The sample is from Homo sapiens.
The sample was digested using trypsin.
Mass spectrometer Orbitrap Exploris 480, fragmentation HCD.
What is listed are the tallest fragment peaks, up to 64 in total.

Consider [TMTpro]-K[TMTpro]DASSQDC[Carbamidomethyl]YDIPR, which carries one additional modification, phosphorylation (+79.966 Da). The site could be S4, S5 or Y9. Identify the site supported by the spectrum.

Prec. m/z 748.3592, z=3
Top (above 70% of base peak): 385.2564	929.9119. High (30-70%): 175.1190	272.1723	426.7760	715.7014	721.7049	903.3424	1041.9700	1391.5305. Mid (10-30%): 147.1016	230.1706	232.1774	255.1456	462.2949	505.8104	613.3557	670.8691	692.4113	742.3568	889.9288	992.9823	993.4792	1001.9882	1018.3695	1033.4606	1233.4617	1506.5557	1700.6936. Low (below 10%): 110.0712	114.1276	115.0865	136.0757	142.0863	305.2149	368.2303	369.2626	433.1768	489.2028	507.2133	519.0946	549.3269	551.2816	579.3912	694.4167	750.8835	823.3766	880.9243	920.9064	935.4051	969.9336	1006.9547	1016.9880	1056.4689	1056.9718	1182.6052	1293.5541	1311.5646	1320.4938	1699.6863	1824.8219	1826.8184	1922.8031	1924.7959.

A modification at Y9 accounts for b7(2+) at 670.8691, y6 at 903.3424 and y7 at 1018.3695, whereas one at S5 does not. What is seen for b4(2+) at 505.8104, b7(2+) at 670.8691 and y6 at 903.3424 fits Y9 and does not fit S4. The site is Y9, and the peptide is written [TMTpro]-K[TMTpro]DASSQDC[Carbamidomethyl]Y[Phospho]DIPR.

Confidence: 99%
Peak labels:
136.0757,imm Y
175.1190,y1
255.1456,y2-NH3
272.1723,y2
305.2149,intact tag
368.2303,y3-NH3
369.2626,b1(2+)
385.2564,y3
426.7760,b2(2+)
462.2949,b3(2+)
505.8104,b4(2+)
519.0946,internal-DC[Carbamidomethyl]Y[Phospho]
549.3269,b5(2+)
613.3557,b6(2+)
670.8691,b7(2+)
715.7014,parent-H3PO4(3+)
742.3568,parent-H2O(3+)
750.8835,b8(2+)
903.3424,y6
920.9064,b10-H2O(2+)
929.9119,b10(2+)
1018.3695,y7
1233.4617,y9
1320.4938,y10
1391.5305,y11
1506.5557,y12